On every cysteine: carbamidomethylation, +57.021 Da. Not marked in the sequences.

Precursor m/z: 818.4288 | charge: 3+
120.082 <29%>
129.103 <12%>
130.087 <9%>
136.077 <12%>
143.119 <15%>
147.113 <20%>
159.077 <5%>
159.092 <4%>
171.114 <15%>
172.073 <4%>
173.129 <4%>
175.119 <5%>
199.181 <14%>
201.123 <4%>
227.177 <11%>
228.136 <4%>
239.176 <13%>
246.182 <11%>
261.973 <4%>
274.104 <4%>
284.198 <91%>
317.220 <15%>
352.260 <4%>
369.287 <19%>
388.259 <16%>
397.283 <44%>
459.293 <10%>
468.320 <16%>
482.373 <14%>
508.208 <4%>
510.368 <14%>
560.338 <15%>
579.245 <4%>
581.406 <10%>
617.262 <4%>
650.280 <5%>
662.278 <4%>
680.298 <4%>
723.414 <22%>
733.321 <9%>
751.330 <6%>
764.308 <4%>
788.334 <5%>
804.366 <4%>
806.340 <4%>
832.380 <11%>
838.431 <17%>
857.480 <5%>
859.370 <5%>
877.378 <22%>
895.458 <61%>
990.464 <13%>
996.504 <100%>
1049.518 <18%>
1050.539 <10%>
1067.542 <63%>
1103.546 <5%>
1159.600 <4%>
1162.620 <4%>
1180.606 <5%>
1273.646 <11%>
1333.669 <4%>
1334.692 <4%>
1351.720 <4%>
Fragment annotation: 996.504 y10, 284.198 b3, 1067.542 y11, 895.458 y9, 397.283 b4, 723.414 y7, 147.113 y1, 369.287 a4, 1049.518 y11-H2O, 838.431 y8, 388.259 y4, 317.220 y3, 143.119 a2, 560.338 y6, 171.114 b2, 199.181 int. LL-CO, 482.373 a5, 510.368 b5, 129.103 y1-H2O, 136.077 Y immonium, 1273.646 b13, 227.177 int. LL, 246.182 y2, 581.406 b6, 459.293 y5, 130.087 y1-NH3, 857.480 b8, 159.077 int. SA, 1180.606 y12, 172.073 int. GN, 1333.669 y14-H2O, 1162.620 y12-H2O, 274.104 int. TGD, 1159.600 b12, 228.136 int. NL
ID: GLLLLAEM[Oxidation]SSAGNLATGDYTAAAVK
Match confidence: near certain, 99%
Alternatives: none close
Monoisotopic mass: 2452.2519 Da
Precursor mass error: +5.1 ppm
Explained intensity: 77%
Bond coverage: 19 of 24
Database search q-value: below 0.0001
Measured neutral mass: 2452.265 Da
Order not shown by the fragments: G1-L2, E7-M8, S9-G12

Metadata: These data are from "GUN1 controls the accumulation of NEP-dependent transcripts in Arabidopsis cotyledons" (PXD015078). Taxonomy: Arabidopsis thaliana. The sample: strain: Col-0; genotype: wild type; material: seedlings (cotyledons); treatment: lincomycin; time: 6 days after sowing; extract: soluble protein fraction. Protein digestion was performed with trypsin. Measurements were performed with Q Exactive as the instrument.